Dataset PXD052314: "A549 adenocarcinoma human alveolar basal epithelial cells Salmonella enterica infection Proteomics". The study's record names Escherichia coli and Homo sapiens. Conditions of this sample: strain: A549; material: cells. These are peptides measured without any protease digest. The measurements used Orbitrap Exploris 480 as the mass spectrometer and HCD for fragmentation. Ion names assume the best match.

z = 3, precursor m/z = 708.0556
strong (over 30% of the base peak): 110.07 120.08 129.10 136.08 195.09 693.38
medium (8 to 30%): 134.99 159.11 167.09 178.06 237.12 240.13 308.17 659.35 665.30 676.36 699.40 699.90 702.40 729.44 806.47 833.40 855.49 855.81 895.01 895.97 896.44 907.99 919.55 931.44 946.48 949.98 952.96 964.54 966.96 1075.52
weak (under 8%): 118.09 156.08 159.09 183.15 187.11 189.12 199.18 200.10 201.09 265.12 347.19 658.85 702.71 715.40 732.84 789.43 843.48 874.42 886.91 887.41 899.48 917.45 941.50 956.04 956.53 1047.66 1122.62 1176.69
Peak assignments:
y6 693.38
y6 2+ 347.19
y7 +L 806.47
y8 +L 919.55
y10 +EK 1176.69
y13 2+ +PAL 729.44
y15 2+ +NN 843.48
y16 2+ +E 907.99
y17 2+ +L 964.54
b2 +GH 195.09
b3 +L 308.17
b6 +ENN 665.30
b8 +PA 833.40
b9 +L 946.48
b10 +E 1075.52
b12 2+ +KL 658.85
b13 2+ +L 715.40
y6-NH3 676.36
y7-NH3 789.43
y16-NH3 2+ 899.48
y17-NH3 2+ 956.04
a2 167.09
imm H 110.07
b12 2+ M+1 659.35
Candidate sequences:
1) GHLENNPALEKLLPHIRGN (99%)
Molecular formula: C93H152N30O27; Matched intensity: 46%; Bonds covered: 10 of 18; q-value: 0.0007; Source protein: Large ribosomal subunit protein uL10 (RPLP0, P05388); Taxon: Homo sapiens; Observed mass: 2121.145 Da